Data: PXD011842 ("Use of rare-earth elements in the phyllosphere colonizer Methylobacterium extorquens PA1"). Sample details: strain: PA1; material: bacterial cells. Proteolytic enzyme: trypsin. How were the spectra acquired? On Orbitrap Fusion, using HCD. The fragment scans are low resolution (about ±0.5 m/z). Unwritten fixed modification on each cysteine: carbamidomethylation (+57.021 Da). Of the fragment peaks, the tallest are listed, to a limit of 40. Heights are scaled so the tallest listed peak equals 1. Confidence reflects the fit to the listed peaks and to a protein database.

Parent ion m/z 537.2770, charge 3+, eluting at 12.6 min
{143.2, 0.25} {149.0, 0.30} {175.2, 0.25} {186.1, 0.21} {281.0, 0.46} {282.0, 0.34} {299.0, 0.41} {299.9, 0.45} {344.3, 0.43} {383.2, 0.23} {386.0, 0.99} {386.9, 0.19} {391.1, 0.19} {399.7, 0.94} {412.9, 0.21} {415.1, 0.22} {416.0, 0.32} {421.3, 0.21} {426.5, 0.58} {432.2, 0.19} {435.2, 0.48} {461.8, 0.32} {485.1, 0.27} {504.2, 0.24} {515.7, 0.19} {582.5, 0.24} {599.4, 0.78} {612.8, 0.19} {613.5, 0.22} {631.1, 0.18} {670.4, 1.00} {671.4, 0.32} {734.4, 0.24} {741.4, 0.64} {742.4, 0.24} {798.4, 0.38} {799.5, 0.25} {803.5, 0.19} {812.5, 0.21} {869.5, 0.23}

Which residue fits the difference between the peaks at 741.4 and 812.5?
The spacing comes out at 71.1. That corresponds to alanine (A), residue mass 71.0.

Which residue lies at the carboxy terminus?
Arginine (R)

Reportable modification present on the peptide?
None.

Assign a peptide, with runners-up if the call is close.
AAARNEGQAAANVPNR
Probability correct: 99%

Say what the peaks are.
175.2 [y1 +R], 599.4 [y5], 741.4 [y7 +AA], 812.5 [y8 +A], 734.4 [y14++], 143.2 [b2 +AA], 798.4 [b8], 399.7 [b8++], 869.5 [b9 +A], 435.2 [b9++], 612.8 [b13++], 186.1 [a3 or b4++], 670.4 [y6 or b7], 742.4 [y7 isotope], 799.5 [b8 isotope]

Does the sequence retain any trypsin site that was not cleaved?
After R4; 1 in total.

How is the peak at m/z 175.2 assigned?
Assignment for m/z 175.2: y1, i.e. the last residue (R), charge 1+.

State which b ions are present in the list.
b2, b8, b9 and b13.